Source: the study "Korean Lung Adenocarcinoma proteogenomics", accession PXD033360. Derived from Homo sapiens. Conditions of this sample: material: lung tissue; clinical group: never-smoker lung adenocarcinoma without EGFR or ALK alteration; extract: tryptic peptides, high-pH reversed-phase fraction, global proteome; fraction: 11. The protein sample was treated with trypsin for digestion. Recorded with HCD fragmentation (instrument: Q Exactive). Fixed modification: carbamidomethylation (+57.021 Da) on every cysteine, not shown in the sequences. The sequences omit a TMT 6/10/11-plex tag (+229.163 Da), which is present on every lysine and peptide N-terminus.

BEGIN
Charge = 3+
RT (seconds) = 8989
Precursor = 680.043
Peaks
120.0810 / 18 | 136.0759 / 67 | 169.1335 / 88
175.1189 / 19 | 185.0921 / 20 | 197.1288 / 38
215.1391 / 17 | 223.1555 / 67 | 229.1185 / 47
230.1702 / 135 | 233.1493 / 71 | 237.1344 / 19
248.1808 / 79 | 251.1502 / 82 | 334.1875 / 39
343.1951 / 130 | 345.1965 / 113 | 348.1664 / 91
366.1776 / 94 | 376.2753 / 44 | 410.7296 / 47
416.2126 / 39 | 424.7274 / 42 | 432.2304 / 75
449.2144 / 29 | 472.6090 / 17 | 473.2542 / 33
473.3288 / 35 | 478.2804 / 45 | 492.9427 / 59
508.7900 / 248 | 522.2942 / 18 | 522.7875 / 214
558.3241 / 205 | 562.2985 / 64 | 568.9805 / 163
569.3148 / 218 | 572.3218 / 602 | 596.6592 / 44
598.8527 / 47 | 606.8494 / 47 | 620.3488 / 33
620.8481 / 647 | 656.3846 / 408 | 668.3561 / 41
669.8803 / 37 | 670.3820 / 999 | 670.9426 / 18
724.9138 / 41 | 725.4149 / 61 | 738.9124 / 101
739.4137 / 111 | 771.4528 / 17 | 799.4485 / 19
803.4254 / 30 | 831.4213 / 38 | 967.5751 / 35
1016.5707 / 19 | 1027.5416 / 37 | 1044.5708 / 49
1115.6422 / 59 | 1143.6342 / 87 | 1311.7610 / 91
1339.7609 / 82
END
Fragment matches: 233.1493 y_2 +TI, 345.1965 b_1 +D, 432.2304 b_2 +S, 343.1951 b_4(2+) +PR, 424.7274 b_5(2+) +Y, 473.2542 b_6(2+) +P, 1044.5708 b_7 +V, 522.7875 b_7(2+), 1143.6342 b_8 +V, 572.3218 b_8(2+), 620.8481 b_9(2+) +P, 1339.7609 b_10 +V, 670.3820 b_10(2+), 738.9124 b_11(2+) +H, 215.1391 y_2-H2O, 668.3561 b_4-NH3, 334.1875 b_4-H2O(2+), 831.4213 b_5-NH3, 416.2126 b_5-NH3(2+), 1027.5416 b_7-NH3, 1016.5707 a_7, 1115.6422 a_8, 1311.7610 a_10, 169.1335 int. PV-CO, 185.0921 int. SP, 197.1288 int. PV, 223.1555 int. HL-CO, 229.1185 int. LD, 237.1344 int. VH, 251.1502 int. HL, 366.1776 int. HLD, 562.2985 int. PVHLD, 136.0759 immonium Y, 230.1702 tag ion, 739.4137 b_11(2+) 13C
Plausible peptides: {"DSPRYPVVPVHLDTTI": 0.99}
Mods: only the fixed ones; Chemical formula: C90[13C]4H149N22[15N]O27; Explained intensity: 67%; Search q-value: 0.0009; From protein: Eosinophil cationic protein (RNASE3, P12724); Protein's organism: Homo sapiens; Observed mass: 2037.107 Da